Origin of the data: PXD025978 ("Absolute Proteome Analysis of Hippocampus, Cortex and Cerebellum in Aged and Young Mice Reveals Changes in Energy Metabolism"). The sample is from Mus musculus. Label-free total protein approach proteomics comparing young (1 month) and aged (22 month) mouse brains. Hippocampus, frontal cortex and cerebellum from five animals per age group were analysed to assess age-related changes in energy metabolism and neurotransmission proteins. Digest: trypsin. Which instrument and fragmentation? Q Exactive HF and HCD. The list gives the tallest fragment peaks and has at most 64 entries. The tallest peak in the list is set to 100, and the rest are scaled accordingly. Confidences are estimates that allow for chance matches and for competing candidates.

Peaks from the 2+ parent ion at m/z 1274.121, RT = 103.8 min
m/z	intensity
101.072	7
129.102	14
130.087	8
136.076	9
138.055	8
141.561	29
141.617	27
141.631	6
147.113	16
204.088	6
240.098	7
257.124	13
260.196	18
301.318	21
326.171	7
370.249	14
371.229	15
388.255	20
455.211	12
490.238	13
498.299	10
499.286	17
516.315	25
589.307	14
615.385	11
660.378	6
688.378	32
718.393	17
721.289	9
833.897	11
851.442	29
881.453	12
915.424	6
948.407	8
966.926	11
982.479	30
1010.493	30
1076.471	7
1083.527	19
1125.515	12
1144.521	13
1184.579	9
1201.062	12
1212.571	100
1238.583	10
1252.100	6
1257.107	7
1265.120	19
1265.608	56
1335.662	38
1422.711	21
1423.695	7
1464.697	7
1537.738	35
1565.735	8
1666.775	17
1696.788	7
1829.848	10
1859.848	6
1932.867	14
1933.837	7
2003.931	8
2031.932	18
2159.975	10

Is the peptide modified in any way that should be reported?
No modifications to list.

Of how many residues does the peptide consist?
A total of 21 residues.

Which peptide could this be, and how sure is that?
RGFEVVYMTEPIDEYCVQQLK (99%)

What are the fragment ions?
1212.571  b10
1265.608  p-NH3²⁺
1335.662  y11
1537.738  b13
688.378  b6
982.479  b8
1010.493  y8
851.442  b7
516.315  y4
1422.711  b12
388.255  y3
1083.527  b9
1265.120  p-H2O²⁺
260.196  y2
2031.932  b17
1666.775  b14
499.286  y4-NH3
718.393  y6
147.113  y1
371.229  y3-NH3
129.102  y1-H2O
589.307  b5
1932.867  b16
1144.521  b19²⁺
490.238  b4
257.124  internal QQ
881.453  y7
1125.515  y9
455.211  internal EPID
1201.062  b20²⁺
966.926  b16²⁺
833.897  b14²⁺
615.385  y5
498.299  y4-H2O
1829.848  b15
2159.975  b18
721.289  internal PIDEYC
136.076  immonium Y
1184.579  a10
2003.931  a17
1565.735  y13
130.087  y1-NH3
326.171  internal PID
1464.697  y12
1696.788  y14
101.072  immonium Q
915.424  b15²⁺
1859.848  y15
660.378  a6

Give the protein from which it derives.
Heat shock protein HSP 90-beta (Hsp90ab1, P11499), residues 506 to 526.